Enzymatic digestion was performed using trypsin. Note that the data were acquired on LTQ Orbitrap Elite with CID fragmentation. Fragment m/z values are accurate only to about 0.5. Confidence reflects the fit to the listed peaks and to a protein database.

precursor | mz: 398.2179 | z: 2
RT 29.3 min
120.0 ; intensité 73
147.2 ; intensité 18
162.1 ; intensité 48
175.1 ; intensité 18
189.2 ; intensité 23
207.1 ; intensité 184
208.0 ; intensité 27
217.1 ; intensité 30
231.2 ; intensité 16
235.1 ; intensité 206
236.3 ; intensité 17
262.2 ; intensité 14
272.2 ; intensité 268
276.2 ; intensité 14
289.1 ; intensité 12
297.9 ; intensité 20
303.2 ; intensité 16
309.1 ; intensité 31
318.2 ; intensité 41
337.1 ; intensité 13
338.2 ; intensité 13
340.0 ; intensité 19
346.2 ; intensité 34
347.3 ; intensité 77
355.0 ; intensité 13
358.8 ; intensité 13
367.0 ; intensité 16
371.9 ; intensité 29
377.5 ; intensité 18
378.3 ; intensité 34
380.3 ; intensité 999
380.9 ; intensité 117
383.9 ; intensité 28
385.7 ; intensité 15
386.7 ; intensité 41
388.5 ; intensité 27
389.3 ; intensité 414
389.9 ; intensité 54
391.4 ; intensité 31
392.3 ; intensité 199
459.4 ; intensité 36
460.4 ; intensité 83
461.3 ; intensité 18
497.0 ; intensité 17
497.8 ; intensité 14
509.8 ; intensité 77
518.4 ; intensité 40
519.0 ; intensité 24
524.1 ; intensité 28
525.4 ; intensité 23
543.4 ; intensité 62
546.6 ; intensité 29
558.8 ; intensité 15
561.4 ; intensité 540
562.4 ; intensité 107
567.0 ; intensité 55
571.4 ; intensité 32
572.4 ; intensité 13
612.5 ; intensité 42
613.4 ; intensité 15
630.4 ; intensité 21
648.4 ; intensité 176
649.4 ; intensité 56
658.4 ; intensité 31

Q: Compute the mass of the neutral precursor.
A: A neutral mass of 794.421 Da follows from (m/z − 1.00728) × 2.

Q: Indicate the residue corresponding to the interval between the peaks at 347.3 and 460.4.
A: Peak-to-peak difference 113.1; matches leucine or isoleucine (L/I), residue mass 113.1.

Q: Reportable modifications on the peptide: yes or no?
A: None.

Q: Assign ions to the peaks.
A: 347.3 is y3, 460.4 is y4, 561.4 is y5, 648.4 is y6, 235.1 is b2, 649.4 is b6, 543.4 is y5-H2O, 272.2 is y5-H2O^2, 630.4 is y6-H2O, 217.1 is b2-H2O, 318.2 is b3-H2O, 207.1 is a2, 389.3 is p-H2O^2, 461.3 is y4 isotope, 562.4 is y5 isotope

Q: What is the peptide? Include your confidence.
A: {"FSTLAEK": "almost certain"}

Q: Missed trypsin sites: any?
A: Count: 0.

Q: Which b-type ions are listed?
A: b2 and b6.

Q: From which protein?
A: peptidylprolyl isomerase (BAE30_05410, A0A1E7YXN6), residues 155 to 161; the same sequence is also encoded elsewhere (other genes: 1).

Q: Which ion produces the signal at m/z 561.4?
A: m/z 561.4 is assigned as y5, that is, the last 5 residues (TLAEK), charge 1+.